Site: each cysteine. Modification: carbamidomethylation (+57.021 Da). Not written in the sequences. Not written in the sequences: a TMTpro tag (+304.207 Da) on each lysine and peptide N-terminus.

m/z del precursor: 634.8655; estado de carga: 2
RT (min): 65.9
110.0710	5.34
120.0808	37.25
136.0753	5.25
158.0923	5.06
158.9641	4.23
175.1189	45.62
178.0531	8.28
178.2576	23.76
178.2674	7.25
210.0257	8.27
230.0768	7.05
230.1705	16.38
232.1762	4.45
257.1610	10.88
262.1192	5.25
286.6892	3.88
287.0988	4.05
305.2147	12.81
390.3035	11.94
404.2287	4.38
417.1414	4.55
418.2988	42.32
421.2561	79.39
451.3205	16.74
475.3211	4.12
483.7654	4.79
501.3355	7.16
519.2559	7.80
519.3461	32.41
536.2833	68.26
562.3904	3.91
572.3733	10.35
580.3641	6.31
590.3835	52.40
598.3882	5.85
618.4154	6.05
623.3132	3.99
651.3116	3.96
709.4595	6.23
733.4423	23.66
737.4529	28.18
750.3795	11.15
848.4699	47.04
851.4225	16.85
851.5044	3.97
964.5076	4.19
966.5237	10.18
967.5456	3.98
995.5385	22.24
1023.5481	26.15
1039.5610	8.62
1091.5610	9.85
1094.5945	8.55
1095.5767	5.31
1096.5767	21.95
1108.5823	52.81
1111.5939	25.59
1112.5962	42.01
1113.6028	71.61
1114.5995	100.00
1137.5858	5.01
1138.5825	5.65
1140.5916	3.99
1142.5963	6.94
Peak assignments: imm. F (120.08) | y1-NH3 (158.09) | y1 (175.12) | y2-NH3 (257.16) | intact tag (305.21) | a1 (390.30) | y3-NH3 (404.23) | b1 (418.30) | y3 (421.26) | b2-H2O (501.34) | y4-NH3 (519.26) | b2 (519.35) | y4 (536.28) | b3 (618.42) | y5 (651.31) | b4 (733.44) | y6 (750.38) | b5 (848.47) | y7 (851.42) | a6 (967.55) | b6 (995.54)
Best candidate: LTVN(deam)DFVR 99%
Modified residues: deamidation on N4
Elemental formula: C51[13C]7H94N12[15N]2O17
Matched intensity: 43%
Observed mass: 1267.716 Da

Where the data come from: This one is from Mus musculus. Recorded for this sample: material: heart. Enzyme used for proteolysis: trypsin. MS/MS on Orbitrap Fusion Lumos, fragmentation by HCD.